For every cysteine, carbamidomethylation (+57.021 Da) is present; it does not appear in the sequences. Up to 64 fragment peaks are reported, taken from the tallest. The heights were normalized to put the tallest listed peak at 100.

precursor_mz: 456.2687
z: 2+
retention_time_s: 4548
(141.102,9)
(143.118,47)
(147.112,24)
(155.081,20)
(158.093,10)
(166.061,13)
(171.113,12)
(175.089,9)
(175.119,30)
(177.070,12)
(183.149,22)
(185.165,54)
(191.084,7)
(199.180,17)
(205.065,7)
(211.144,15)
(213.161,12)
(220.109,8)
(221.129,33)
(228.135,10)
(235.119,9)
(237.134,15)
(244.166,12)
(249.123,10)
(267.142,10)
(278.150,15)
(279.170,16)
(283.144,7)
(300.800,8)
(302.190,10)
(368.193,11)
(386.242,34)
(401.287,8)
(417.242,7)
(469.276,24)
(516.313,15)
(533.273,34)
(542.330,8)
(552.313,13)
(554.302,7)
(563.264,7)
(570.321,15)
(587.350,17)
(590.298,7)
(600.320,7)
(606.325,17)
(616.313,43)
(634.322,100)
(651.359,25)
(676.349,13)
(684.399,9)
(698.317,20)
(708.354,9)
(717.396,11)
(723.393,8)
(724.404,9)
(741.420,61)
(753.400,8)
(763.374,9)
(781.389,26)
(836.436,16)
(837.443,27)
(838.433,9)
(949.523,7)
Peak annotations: 175.119 (y1 +R), 401.287 (y3 +II), 516.313 (y4 +D), 587.350 (y5 +A), 684.399 (y6 +P), 741.420 (y7 +G), 171.113 (b2 +AV), 228.135 (b3 +G), 158.093 (y1-NH3), 570.321 (y5-NH3), 724.404 (y7-NH3), 606.325 (b7-H2O), 143.118 (a2)
Proposed sequence: AVGPADIIR (prob. 99%)
Formula: C40H70N12O12
Monoisotopic mass: 910.5236 Da
Precursor mass error: -0.8 ppm
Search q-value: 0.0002
Precursor neutral mass: 910.523 Da
Order not fixed by the main ion series: A1-V2
Likely interfering peptide: M[+15.9949]GPLINAPHLER (3+, m/z 455.24): 205.065 (b2), 417.242 (y3), 554.302 (y4), 651.359 (y5), 836.436 (y7), 949.523 (y8)

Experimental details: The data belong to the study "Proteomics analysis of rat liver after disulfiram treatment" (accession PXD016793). Organism(s): Rattus norvegicus. The study asks how long-term dietary disulfiram changes the liver proteome in relation to its anti-obesity effects. Male Sprague-Dawley rats were fed standard diet alone or supplemented with a low or high dose of disulfiram for 12 weeks (8 per group). Livers were analysed by label-free proteomics. Experimental condition: strain: Sprague-Dawley; material: liver; treatment: disulfiram; dose: 100 mg/kg body weight; medium: standard diet; time: 12 weeks. Enzyme used for proteolysis: trypsin. Instrument used: Q Exactive. Fragmentation used: HCD.